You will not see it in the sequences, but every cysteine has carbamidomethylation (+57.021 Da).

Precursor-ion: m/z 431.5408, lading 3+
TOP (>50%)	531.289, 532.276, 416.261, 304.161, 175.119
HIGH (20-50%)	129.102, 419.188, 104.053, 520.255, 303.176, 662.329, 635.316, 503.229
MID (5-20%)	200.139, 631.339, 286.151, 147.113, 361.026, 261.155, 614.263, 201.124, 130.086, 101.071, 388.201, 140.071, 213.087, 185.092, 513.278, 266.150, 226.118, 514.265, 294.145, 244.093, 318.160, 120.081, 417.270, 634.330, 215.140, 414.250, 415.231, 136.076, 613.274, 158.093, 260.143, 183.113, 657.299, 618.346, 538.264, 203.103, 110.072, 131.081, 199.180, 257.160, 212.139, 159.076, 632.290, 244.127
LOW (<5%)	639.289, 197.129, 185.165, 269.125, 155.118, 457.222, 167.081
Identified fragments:
- y1 +R, 175.119
- y2 +Q, 303.176
- y3 +L, 416.261
- y4 +D, 531.289
- y4^2, 266.150
- y5 +M, 662.329
- b2 +KM, 260.143
- b3 +Q, 388.201
- b4 +D, 503.229
- y1-NH3, 158.093
- y2-NH3, 286.151
- y4-H2O, 513.278
- y4-NH3, 514.265
- b5-H2O, 613.274
- b5-NH3, 614.263
- int. QD, 244.093
- immonium Q, 101.071
- immonium M, 104.053
Call: KMQDQMDLQR (confident, 99%)
Modifications: none
Chemical formula: C51H89N17O18S2
Mass error: -0.6 ppm
Explained intensity: 42%
Bond coverage: 8 of 9
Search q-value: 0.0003
From protein: TonB-dependent receptor domain protein (PBR_2767, D8DZ54)
Position in protein: 153-162
Order taken from the database: K1-M2

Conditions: Organism(s): Segatella baroniae B14. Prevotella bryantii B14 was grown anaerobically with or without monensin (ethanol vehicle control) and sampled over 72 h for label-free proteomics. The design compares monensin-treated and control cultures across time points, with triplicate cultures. Sample details: strain: B14; material: cells; medium: M2-B. Proteolysis: trypsin. Instrument: Q Exactive HF (fragmentation by HCD).